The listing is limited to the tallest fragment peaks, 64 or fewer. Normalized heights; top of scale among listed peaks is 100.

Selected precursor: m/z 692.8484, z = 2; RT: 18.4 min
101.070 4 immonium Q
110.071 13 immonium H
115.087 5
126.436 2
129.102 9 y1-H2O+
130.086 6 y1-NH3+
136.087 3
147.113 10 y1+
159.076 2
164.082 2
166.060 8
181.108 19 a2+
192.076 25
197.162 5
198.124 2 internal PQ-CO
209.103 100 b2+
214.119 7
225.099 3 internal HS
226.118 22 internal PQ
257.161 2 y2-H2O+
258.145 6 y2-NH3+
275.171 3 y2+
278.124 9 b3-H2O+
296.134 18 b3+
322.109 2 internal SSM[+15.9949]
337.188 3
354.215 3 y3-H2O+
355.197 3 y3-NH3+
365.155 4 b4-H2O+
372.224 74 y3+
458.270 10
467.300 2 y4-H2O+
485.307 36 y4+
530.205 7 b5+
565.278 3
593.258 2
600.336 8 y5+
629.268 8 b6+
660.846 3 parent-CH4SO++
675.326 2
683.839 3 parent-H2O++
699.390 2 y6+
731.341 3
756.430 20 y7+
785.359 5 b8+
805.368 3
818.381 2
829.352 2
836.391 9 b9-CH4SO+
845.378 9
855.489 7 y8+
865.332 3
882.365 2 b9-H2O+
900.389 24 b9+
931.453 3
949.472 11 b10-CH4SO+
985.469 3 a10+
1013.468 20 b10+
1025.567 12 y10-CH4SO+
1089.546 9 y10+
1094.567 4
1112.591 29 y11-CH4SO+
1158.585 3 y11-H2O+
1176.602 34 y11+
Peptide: AHSSM[+15.9949]VGVDLPQK
How sure: 99%
Other candidates: none
PTMs: oxidation on M5
Chemical formula: C58H97N17O20S
Matched intensity: 84%
Bond coverage: 10 of 12
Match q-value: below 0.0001
Taxon: Sordaria macrospora
Observed mass: 1383.682 Da
Order not fixed by the main ion series: A1-H2, S4-M5

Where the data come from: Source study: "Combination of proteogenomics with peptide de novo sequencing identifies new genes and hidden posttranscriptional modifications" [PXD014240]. Taxon: Sordaria macrospora. Conditions of this sample: strain: R19027 (wild type); genotype: wild type; genome: PRJNA391581; material: mycelium; time: 7 days; medium: BMM liquid medium; method: trypsin digestion, pH 8. Digestion protease: trypsin.